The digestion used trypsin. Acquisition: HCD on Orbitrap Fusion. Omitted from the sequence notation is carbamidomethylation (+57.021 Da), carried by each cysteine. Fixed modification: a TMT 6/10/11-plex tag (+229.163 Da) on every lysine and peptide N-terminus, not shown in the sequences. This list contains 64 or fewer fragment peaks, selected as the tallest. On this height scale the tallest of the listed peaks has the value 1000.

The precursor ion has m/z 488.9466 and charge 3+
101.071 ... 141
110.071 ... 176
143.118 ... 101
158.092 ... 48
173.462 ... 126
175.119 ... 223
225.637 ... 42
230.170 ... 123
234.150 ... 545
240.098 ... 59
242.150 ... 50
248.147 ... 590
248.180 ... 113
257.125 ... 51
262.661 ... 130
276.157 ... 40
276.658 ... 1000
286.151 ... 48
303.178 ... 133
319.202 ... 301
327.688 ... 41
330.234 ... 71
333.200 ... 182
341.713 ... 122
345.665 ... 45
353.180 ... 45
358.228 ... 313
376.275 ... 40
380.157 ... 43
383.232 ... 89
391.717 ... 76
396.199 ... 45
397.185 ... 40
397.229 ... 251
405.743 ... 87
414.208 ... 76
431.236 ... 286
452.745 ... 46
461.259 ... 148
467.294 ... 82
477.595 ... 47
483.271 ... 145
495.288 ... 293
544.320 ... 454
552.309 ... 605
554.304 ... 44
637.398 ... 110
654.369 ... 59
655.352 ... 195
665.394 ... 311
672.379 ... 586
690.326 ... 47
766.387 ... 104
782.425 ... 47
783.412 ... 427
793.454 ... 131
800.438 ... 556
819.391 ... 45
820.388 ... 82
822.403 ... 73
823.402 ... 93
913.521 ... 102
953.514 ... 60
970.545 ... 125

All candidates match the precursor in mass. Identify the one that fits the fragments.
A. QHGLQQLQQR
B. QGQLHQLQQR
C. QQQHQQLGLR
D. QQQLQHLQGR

Selected: A, QHGLQQLQQR.

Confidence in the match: 0.99
Annotated peaks: 101.07 imm. Q | 110.07 imm. H | 158.09 y1-NH3 | 175.12 y1 | 230.17 intact tag | 242.15 internal LQ | 248.15 b2++ | 257.13 internal QQ | 276.66 b3++ | 286.15 y2-NH3 | 303.18 y2 | 330.23 a1 | 333.20 b4++ | 358.23 b1 | 397.23 b5++ | 414.21 y3-NH3 | 431.24 y3 | 452.75 b6-NH3++ | 461.26 b6++ | 467.29 a2 | 483.27 precursor-NH3+++ | 495.29 b2 | 544.32 y4 | 552.31 b3 | 554.30 y9++ | 637.40 a4 | 655.35 y5-NH3 | 665.39 b4 | 672.38 y5 | 783.41 y6-NH3 | 793.45 b5 | 800.44 y6 | 913.52 y7 | 953.51 y8-NH3 | 970.55 y8